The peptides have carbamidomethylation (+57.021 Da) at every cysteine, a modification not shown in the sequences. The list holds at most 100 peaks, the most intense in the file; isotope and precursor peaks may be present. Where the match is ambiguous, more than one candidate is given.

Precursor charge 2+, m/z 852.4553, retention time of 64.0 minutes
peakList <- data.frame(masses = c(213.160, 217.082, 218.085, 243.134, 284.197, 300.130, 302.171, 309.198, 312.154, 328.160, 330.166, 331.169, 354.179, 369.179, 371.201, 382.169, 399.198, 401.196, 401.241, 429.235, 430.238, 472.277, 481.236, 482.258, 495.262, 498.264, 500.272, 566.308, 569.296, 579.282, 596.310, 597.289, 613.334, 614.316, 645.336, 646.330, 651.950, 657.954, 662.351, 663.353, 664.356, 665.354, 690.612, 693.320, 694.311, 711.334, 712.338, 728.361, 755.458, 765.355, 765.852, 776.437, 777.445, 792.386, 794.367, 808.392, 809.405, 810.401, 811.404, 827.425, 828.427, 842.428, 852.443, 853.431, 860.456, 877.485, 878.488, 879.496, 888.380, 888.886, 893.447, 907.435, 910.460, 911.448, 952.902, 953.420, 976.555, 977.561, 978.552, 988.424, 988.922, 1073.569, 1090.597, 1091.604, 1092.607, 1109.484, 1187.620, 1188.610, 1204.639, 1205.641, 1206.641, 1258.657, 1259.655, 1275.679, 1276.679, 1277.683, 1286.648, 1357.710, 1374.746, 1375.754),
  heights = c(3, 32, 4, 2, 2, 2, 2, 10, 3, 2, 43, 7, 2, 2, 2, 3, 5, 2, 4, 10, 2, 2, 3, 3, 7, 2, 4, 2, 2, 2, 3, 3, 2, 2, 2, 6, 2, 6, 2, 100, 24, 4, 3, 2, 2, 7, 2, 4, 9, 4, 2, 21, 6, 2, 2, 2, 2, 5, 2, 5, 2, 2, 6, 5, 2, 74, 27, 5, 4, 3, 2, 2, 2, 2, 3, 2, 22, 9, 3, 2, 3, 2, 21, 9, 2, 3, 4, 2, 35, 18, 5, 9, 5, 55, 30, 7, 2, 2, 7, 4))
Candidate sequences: {"SELVANNVTLPAGEQR[Label:13C(6)]": 0.99}
Chemical formula: C65[13C]6H120N22O26; Measured neutral mass: 1702.896 Da; Stretches of unproven order: S1-E2, P11-A12, G13-E14, Q15-R16
Matched peaks: 663.35 (y6), 877.49 (y8), 1275.68 (y12), 330.17 (b3), 1204.64 (y11), 217.08 (b2), 1276.68 (y12 iso1), 878.49 (y8 iso1), 664.36 (y6 iso1), 976.56 (y9), 776.44 (y7), 1090.60 (y10), 1205.64 (y11 iso1), 309.20 (y2), 429.24 (b4), 977.56 (y9 iso1), 1091.60 (y10 iso1), 1258.66 (y12-NH3), 495.26 (y4), 1277.68 (y12 iso2), 331.17 (b3 iso1), 1374.75 (y13), 711.33 (b7-NH3), 646.33 (y6-NH3), 777.45 (y7 iso1), 1259.66 (y12-NH3 iso1), 1206.64 (y11 iso2), 399.20 (internal VANN), 879.50 (y8 iso2), 810.40 (b8-NH3), 827.43 (b8), 728.36 (b7), 500.27 (b5), 1187.62 (y11-NH3), 1375.75 (y13 iso1), 665.35 (y6 iso2), 401.24 (a4), 218.09 (b2 iso1), 213.16 (internal LV), 482.26 (b5-H2O), 312.15 (b3-H2O), 597.29 (b6-NH3), 596.31 (b6-H2O), 302.17 (a3), 328.16 (internal NNV), 1357.71 (y13-NH3), 1073.57 (y10-NH3), 811.40 (b8-NH3 iso1), 472.28 (a5), 712.34 (b7-NH3 iso1), 1092.61 (y10 iso2), 911.45 (b9-NH3), 300.13 (internal ANN), 614.32 (b6), 430.24 (b4 iso1), 828.43 (b8 iso1), 910.46 (b9-H2O), 243.13 (internal EL), 860.46 (y8-NH3), 645.34 (y6-H2O), 284.20 (internal LVA)

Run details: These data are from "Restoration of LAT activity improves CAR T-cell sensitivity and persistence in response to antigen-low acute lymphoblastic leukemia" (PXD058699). Sample: Homo sapiens. Sample conditions: strain: Jurkat (CD22BBz CAR clone) co-incubated with NALM6; material: cells; time: 15 min co-incubation; extract: phosphopeptides (TiO2 and Fe-NTA enrichment); fraction: high pH fraction 6. Enzymatic digestion was performed using trypsin. Instrument used: Q Exactive HF-X. Fragmentation used: HCD.